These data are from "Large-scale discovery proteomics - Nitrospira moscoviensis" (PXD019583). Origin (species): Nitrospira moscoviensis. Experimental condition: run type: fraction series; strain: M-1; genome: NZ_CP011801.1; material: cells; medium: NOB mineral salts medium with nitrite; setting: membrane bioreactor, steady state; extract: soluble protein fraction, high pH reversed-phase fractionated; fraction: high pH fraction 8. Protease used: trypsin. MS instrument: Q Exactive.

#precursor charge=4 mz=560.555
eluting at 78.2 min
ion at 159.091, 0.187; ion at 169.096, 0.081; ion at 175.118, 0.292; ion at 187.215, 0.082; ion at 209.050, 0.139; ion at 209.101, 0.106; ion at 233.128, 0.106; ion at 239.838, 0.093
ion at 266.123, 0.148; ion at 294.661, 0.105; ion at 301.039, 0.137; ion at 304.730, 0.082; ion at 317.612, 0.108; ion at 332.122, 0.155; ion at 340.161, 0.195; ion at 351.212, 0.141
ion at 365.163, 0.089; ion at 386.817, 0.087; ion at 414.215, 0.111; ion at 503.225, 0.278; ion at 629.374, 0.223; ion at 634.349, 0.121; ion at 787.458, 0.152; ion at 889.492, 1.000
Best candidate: TTHYILGSVLGAHPYPMLIR - high
Modifications: none
Share of listed intensity explained: 59%
Bonds covered: 6 of 19
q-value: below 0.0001
Species: Nitrospira moscoviensis
Measured neutral mass: 2238.191 Da
Marked peaks: y1 175.118 | AH internal 209.101 | GAH internal 266.123 | b3 340.161 | HYI internal 414.215 | b4 503.225 | y5 629.374 | y11++ 634.349 | y7 889.492